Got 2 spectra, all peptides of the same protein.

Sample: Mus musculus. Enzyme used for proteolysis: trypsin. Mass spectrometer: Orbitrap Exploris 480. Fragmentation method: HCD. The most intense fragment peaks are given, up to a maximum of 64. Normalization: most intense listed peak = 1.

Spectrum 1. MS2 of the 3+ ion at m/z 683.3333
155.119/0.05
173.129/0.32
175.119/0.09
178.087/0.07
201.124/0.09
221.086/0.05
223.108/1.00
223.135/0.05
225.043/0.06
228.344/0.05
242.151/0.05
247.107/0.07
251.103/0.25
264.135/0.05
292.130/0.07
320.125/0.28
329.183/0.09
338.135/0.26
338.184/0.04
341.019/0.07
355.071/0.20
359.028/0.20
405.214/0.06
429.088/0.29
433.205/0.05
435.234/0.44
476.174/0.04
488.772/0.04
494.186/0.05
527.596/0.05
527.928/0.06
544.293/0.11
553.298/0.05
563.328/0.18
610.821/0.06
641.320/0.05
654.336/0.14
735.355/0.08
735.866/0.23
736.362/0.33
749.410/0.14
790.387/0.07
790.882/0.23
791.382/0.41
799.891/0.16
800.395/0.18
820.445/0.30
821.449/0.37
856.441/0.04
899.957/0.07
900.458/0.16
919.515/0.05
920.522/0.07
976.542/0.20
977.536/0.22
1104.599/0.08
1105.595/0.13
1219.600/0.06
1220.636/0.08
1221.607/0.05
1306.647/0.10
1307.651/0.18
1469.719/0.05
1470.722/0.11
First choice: SYSIQYSDQGVAWKPYR
Estimated confidence: almost certain, 99%
Assigned peaks: 173.13 is int. SI-CO, 175.12 is y1, 201.12 is int. SI, 223.11 is a2, 242.15 is int. IQ, 251.10 is b2, 264.14 is int. QY-CO, 292.13 is int. QY, 320.13 is b3-H2O, 329.18 is int. SIQ, 338.14 is b3, 338.18 is y2, 405.21 is int. IQY, 433.21 is b4-H2O, 435.23 is y3, 488.77 is y8^2, 494.19 is int. QYSD, 544.29 is y9-NH3^2, 563.33 is y4, 735.36 is y12^2, 749.41 is y5, 790.39 is y13-H2O^2, 790.88 is y13-NH3^2, 791.38 is y13-NH3^2 iso1, 820.45 is y6, 919.52 is y7, 976.54 is y8, 1104.60 is y9, 1219.60 is y10, 1306.65 is y11, 1469.72 is y12

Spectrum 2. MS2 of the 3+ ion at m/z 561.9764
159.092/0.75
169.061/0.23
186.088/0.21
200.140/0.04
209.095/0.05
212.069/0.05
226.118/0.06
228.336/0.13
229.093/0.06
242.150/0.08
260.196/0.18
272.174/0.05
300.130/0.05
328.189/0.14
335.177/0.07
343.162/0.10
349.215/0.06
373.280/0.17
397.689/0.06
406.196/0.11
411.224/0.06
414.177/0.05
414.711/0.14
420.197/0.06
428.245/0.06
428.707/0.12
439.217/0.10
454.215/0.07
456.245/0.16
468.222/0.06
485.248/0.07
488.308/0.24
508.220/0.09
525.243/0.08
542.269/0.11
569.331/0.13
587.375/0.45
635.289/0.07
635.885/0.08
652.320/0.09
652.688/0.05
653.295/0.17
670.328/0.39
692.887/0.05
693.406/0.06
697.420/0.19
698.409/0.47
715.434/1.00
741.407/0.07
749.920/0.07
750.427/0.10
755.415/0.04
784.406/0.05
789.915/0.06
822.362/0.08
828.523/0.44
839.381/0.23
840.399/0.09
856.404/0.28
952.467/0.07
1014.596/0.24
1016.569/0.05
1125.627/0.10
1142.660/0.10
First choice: ANNNKQWLQVDLLK
Estimated confidence: almost certain, 99%
Assigned peaks: 159.09 is Imm-W, 169.06 is b2-NH3, 186.09 is b2, 229.09 is int. NN, 242.15 is int. LQ, 260.20 is y2, 300.13 is b3, 328.19 is int. VDL, 343.16 is int. QVD, 349.22 is y6-H2O^2, 373.28 is y3, 414.18 is b4, 420.20 is b7-NH3^2, 428.71 is b7^2, 456.25 is int. LQVD, 485.25 is b8^2, 488.31 is y4, 525.24 is b5-NH3, 542.27 is b5, 587.38 is y5, 635.89 is y10^2, 652.32 is b6-H2O, 653.30 is b6-NH3, 670.33 is b6, 697.42 is y6-H2O, 698.41 is y6-NH3, 715.43 is y6, 741.41 is y12-NH3^2, 749.92 is y12^2, 750.43 is y12^2 iso1, 828.52 is y7, 839.38 is b7-NH3, 856.40 is b7, 952.47 is b8-NH3, 1014.60 is y8, 1125.63 is y9-NH3, 1142.66 is y9

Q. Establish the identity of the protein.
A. Coagulation factor V (F5, O88783).